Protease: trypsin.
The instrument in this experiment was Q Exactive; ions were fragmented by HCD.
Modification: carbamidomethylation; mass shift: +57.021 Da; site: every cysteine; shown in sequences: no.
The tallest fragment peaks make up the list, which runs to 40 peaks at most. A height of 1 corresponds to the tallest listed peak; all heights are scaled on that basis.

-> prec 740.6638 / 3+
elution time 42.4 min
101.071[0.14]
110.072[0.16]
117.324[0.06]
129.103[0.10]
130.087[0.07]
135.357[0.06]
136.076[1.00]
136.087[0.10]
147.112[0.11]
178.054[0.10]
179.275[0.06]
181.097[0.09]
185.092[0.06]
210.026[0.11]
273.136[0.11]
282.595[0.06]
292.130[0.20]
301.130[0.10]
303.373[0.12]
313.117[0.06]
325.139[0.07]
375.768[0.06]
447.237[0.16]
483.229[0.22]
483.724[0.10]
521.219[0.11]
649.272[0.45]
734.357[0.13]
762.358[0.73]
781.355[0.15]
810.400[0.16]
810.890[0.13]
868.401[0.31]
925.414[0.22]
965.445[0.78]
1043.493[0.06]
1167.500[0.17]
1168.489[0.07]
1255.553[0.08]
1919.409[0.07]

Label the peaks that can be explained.
147.11 is y1, 447.24 is y4, 781.36 is y7, 868.40 is y8, 965.45 is y9, 483.23 is y9++, 1167.50 is y11, 301.13 is b2, 521.22 is b4, 649.27 is b5, 325.14 is b5++, 762.36 is b6, 925.41 is b7, 1255.55 is b10, 129.10 is y1-H2O, 130.09 is y1-NH3, 273.14 is a2, 734.36 is a6, 185.09 is internal-PS, 292.13 is internal-YQ, 101.07 is immonium Q, 110.07 is immonium H, 136.08 is immonium Y

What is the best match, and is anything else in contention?
* HYGYQLYQSDPSGNYGGWK [99%]

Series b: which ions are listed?
b2, b4, b5, b6, b7 and b10.

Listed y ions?
y1, y4, y7, y8, y9 and y11.

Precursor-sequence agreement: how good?
Calculated m/z 740.6642 implies an error of -0.6 ppm.